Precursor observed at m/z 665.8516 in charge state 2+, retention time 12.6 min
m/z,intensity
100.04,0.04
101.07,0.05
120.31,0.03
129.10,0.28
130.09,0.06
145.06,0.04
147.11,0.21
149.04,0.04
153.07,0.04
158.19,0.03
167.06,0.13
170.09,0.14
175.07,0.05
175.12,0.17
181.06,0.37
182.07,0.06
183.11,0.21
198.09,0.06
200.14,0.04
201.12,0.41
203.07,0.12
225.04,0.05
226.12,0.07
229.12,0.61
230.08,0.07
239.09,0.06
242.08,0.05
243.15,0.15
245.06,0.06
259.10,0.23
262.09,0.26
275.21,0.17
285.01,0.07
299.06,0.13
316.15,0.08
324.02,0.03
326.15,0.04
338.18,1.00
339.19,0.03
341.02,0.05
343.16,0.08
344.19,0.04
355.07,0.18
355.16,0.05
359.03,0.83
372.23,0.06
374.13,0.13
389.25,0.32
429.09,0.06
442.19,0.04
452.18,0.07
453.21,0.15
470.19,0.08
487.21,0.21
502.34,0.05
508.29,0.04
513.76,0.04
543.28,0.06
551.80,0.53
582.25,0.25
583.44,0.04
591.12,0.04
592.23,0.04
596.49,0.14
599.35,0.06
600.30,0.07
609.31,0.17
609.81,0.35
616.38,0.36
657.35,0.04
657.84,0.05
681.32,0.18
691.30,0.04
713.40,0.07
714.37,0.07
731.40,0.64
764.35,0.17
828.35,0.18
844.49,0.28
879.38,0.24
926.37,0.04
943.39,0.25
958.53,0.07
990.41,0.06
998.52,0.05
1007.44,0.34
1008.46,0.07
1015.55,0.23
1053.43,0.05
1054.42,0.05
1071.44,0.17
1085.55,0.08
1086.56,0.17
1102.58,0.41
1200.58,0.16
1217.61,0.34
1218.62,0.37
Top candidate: IDSGNIDNINKK
Confidence: 99%
PTMs: none
Monoisotopic mass: 1329.6888 Da
Precursor mass error: -0.1 ppm
Cleavages seen: 11 of 11
From protein: Membrane protein (CD630_12840, Q18BE5)
Protein positions: 185-196
Species: Clostridioides difficile
Fragment assignments:
y1-18	129.10
y1-17	130.09
y1	147.11
a2	201.12
b2	229.12
int. SGN	259.10
y2	275.21
b3	316.15
int. NID	343.16
b4-18	355.16
y3-17	372.23
int. DSGN	374.13
y3	389.25
b5-17	470.19
b5	487.21
y4	502.34
y9^2+	508.29
y10-17^2+	543.28
y10^2+	551.80
y5-17	599.35
b6	600.30
y11^2+	609.31
y5	616.38
p-17^2+	657.35
y6-18	713.40
y6-17	714.37
y6	731.40
y7	844.49
y8	958.53
y9-17	998.52
y9	1015.55
y10-17	1085.55
y10	1102.58
y11-17	1200.58
y11	1217.61
y11 13C	1218.62

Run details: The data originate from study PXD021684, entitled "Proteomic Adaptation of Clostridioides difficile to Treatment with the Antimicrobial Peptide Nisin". Species: Clostridioides difficile 630. Conditions of this sample: strain: 630Δerm; genotype: wild type; material: cells; medium: brain heart infusion; treatment: none (control, before nisin); time: 0 min; extract: membrane fraction; method: Q Exactive, top10 DDA. Protein cleavage by trypsin. Fragmentation used: HCD.